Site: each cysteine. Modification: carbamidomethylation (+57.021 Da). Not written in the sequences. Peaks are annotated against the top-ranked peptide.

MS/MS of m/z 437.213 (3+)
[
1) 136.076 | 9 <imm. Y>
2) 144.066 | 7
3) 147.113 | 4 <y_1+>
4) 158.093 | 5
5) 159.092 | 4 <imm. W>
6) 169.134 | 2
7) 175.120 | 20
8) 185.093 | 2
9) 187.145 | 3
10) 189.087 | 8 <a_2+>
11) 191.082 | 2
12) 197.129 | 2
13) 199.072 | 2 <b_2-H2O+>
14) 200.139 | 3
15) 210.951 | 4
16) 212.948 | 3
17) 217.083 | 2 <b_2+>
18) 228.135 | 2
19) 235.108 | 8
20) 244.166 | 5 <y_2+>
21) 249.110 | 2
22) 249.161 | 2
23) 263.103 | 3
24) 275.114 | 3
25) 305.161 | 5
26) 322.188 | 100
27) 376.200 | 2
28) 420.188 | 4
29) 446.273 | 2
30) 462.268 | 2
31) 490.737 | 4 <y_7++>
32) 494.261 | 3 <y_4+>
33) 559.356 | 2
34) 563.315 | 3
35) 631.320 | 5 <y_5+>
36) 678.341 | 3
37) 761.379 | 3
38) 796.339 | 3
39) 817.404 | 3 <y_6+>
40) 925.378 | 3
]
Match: DTLYWHSYPK
Estimated probability: 0.99
Molecular formula: C63H84N14O17
Calculated monoisotopic mass: 1308.6139 Da
Intensity explained: 19%
Backbone bonds with an ion: 7 of 9
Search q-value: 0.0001

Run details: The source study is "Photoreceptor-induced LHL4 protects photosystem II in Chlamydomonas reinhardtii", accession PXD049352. organism=Chlamydomonas reinhardtii. Proteins were cut into peptides with trypsin. Spectra were acquired on Orbitrap Exploris 480.